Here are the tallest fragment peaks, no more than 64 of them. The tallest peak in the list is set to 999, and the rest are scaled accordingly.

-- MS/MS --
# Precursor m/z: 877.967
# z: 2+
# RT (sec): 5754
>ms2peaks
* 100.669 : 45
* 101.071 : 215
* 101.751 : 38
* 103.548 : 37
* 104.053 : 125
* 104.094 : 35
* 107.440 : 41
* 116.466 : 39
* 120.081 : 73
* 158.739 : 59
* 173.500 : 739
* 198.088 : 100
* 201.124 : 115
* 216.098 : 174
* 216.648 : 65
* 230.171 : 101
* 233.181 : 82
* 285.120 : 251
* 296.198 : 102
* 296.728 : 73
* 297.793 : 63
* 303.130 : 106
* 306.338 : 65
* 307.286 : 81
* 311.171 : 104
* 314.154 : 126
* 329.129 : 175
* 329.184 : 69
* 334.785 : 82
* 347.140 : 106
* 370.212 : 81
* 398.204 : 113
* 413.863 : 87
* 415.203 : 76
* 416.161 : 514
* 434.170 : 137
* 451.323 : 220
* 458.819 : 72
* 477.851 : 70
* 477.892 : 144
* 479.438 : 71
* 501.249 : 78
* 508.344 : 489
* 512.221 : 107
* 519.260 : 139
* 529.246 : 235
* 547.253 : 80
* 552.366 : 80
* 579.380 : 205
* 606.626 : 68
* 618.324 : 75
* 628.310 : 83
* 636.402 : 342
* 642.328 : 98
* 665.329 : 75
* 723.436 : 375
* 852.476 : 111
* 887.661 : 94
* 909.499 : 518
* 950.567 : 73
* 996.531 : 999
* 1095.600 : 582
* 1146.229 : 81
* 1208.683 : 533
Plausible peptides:
- MSQSIIVSGESGAGK[TMTpro] (secure)
Molecular formula: C67[13C]7H128N18[15N]2O26S
Cleavages seen: 12 of 14
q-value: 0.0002
Species: Mus musculus
Residues the ladder does not order: M1-Q3
Peaks accounted for: y1 (451.323) | y2 (508.344) | y3 (579.380) | y4 (636.402) | y5 (723.436) | y6 (852.476) | y7 (909.499) | y8 (996.531) | y9 (1095.600) | y10 (1208.683) | b3 (347.140) | b4 (434.170) | b5 (547.253) | b3-H2O (329.129) | b4-H2O (416.161) | b5-H2O (529.246) | b6-H2O (642.328) | a5 (519.260) | internal-SQ-H2O (198.088) | internal-SI (201.124) | internal-SQ (216.098) | internal-SQS-H2O (285.120) | internal-SQS (303.130) | internal-QSI-H2O (311.171) | internal-QSI (329.184) | immonium Q (101.071) | immonium M (104.053)

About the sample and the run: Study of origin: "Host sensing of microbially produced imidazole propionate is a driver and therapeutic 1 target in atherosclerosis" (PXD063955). The sample was obtained from Mus musculus. The proteins had been digested by trypsin. Peptides were fragmented with HCD and the spectra were recorded on Orbitrap Fusion.